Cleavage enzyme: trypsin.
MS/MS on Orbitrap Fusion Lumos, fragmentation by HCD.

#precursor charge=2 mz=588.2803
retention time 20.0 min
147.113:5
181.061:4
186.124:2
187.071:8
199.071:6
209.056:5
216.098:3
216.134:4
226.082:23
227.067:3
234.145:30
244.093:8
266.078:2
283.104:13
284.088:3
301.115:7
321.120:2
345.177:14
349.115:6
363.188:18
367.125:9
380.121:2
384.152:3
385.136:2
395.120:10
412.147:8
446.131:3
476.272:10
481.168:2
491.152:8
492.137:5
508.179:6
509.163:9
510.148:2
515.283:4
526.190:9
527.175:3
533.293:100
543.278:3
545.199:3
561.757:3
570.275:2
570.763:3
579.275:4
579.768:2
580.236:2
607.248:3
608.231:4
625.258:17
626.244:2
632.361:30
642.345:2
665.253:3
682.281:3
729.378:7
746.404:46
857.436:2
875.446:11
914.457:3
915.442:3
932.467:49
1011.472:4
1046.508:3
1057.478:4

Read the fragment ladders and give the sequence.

Precursor m/z 588.2803 at 2+ works out to 1174.546 Da neutral mass.

Stepping through the y ions from the C-terminus, beginning from water plus a proton (19.018):
y1 147.113: +128.095 = K
y2 234.145: +87.032 = S
y3 363.188: +129.043 = E
y4 476.272: +113.084 = L/I
y5 533.293: +57.021 = G
y6 632.361: +99.068 = V
y7 746.404: +114.043 = N
y8 875.446: +129.042 = E
y9 932.467: +57.021 = G
y10 1046.508: +114.041 = N
From: last y ion; to: whole peptide (MH+); difference: 129.05 = E

b fragments, read from the N-terminus, starting with one proton (1.007):
b2 244.093: +243.086 = possibly D + Q, or E + N, or G + W (order not shown)
b3 301.115: +57.022 = G

We match the spectrum to ENGENVGLESK, calculated mass 1174.547 Da. Telling L from I takes more than these masses.

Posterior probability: 99%
Annotated peaks: y1 (147.113); y2 (234.145); y3 (363.188); y4 (476.272); y5 (533.293); y6 (632.361); y7 (746.404); y8 (875.446); y9 (932.467); y10 (1046.508); b2 (244.093); b3 (301.115); y2-H2O (216.134); y3-H2O (345.177); y5-H2O (515.283); y7-NH3 (729.378); y8-H2O (857.436); y9-H2O (914.457); y9-NH3 (915.442); b2-H2O (226.082); b2-NH3 (227.067); b3-H2O (283.104); b3-NH3 (284.088); b4-H2O (412.147); b5-H2O (526.190); b5-NH3 (527.175); b6-H2O (625.258); b6-NH3 (626.244); b7-H2O (682.281); a2 (216.098); prec-H2O^2 (579.275); prec-NH3^2 (579.768); internal GE (187.071)